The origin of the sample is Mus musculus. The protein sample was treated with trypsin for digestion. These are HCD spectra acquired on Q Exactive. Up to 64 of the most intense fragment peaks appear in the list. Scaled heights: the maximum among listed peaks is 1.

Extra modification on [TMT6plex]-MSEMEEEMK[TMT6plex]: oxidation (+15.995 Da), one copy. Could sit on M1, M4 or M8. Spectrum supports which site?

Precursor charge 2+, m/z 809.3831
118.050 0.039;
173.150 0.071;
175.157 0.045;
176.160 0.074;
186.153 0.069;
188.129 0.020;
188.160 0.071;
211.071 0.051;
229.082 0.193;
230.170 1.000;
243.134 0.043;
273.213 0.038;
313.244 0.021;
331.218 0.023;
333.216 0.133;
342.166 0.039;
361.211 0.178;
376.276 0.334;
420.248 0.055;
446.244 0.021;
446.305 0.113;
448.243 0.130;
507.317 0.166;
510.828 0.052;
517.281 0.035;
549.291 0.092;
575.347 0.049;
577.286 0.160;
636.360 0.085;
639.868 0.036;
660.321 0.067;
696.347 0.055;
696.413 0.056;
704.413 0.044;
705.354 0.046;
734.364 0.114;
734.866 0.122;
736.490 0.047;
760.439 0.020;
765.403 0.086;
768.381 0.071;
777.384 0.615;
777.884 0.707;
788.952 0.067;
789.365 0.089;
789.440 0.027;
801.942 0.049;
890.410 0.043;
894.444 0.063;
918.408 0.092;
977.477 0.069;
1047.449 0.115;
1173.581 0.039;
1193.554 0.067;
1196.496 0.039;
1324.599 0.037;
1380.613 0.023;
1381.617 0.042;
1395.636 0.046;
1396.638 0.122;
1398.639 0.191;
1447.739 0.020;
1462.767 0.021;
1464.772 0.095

Fits M4, not M1: b1 at 361.211, b2 at 448.243 and b3 at 577.286. Ion evidence (y2 at 507.317, y3 at 636.360 and y4 at 765.403) fits M4, not M8. So it is M4: [TMT6plex]-MSEM[Oxidation]EEEMK[TMT6plex].

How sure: 0.99
Matched peaks:
intact tag 230.170
a1 333.216
b1 361.211
y1 376.276
a2 420.248
b2 448.243
y2 507.317
a3 549.291
b3 577.286
y3 636.360
b4-CH4SO 660.321
y4 765.403
prec-CH4SO^2 777.384
prec-CH4SO^2+i 777.884
b5-CH4SO 789.365
y5 894.444
b6-CH4SO 918.408
y6-CH4SO 977.477
b7-CH4SO 1047.449
y8-CH4SO 1193.554